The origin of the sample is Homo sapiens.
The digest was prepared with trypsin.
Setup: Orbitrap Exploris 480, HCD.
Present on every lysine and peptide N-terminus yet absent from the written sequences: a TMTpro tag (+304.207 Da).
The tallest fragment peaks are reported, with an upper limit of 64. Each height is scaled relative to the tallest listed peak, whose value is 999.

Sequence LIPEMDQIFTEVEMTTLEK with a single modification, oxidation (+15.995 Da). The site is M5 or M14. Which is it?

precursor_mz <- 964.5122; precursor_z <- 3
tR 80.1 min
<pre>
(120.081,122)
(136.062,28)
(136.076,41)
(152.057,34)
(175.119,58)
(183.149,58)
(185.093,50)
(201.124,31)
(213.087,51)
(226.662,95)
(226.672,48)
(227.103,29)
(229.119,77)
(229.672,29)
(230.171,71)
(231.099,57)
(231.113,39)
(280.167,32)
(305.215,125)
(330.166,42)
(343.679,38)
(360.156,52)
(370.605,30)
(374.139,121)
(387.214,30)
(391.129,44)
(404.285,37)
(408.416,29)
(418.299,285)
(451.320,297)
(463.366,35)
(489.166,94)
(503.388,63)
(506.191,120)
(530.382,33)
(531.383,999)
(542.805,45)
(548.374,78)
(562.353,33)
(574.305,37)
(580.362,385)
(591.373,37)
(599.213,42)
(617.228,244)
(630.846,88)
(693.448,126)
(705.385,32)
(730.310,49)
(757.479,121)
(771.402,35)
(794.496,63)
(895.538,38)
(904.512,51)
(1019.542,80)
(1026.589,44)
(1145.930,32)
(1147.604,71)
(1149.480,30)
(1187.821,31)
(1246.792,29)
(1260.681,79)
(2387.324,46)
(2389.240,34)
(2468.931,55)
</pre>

b6 at 1019.542, b7 at 1147.604 and b8 at 1260.681: consistent with M5, not with M14. M5 is the site: LIPEM[Oxidation]DQIFTEVEMTTLEK.

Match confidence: very high
Fragment assignments: {"imm(F)": 120.081, "int(EV-CO)": 201.124, "int(TE-H2O)": 213.087, "int(PE)": 227.103, "int(EV)": 229.119, "int(TE)": 231.099, "tag ion": 305.215, "int(TEV)": 330.166, "int(VEM)": 360.156, "int(PEM[Oxidation])": 374.139, "int(M[Oxidation]DQ)": 391.129, "b1": 418.299, "y1": 451.320, "int(PEM[Oxidation]D)": 489.166, "a2": 503.388, "b2": 531.383, "y2-H2O": 562.353, "y2": 580.362, "int(PEM[Oxidation]DQ)": 617.228, "y3": 693.448, "int(PEM[Oxidation]DQI)": 730.310, "b4": 757.479, "y4": 794.496, "y5": 895.538, "b5": 904.512, "b6": 1019.542, "y6": 1026.589, "b7": 1147.604, "b8": 1260.681}